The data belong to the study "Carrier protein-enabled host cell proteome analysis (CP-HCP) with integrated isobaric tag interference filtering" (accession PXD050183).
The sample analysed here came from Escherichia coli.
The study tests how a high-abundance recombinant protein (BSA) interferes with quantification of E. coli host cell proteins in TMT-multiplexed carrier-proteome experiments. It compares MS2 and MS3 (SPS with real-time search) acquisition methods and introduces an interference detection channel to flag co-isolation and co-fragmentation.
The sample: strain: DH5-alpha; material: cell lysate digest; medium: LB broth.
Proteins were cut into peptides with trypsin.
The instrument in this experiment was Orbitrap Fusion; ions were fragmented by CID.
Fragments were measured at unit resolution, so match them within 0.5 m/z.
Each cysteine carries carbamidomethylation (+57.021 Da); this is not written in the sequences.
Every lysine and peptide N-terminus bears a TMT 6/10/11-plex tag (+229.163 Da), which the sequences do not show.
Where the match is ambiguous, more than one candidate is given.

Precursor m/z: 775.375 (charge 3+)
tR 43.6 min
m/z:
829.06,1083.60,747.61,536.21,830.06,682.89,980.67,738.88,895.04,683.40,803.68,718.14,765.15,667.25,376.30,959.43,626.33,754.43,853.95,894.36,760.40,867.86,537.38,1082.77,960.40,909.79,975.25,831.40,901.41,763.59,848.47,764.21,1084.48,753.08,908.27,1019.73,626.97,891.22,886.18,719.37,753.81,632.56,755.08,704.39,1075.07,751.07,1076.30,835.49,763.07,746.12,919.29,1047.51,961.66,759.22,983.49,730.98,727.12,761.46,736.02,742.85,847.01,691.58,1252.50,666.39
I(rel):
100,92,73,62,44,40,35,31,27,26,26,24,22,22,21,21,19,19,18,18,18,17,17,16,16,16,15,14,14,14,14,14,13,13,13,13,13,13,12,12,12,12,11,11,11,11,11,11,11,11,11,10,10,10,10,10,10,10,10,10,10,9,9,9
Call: GSDYIGDQDAIEYMCK with an M+1 precursor
ID confidence: 90%
Modifications: only the fixed ones | Formula: C94[13C]8H157N21[15N]2O34S2 | Intensity explained: 36% | Species: Escherichia coli
Fragment matches: 376.30 -> y(1), 536.21 -> y(2), 667.25 -> y(3), 959.43 -> y(5), 975.25 -> y(14)^2+, 765.15 -> b(5), 626.33 -> b(10)^2+, 682.89 -> b(11)^2+, 747.61 -> b(12)^2+, 829.06 -> b(13)^2+, 894.36 -> b(14)^2+, 919.29 -> b(7)-H2O, 537.38 -> y(2) isotope, 960.40 -> y(5) isotope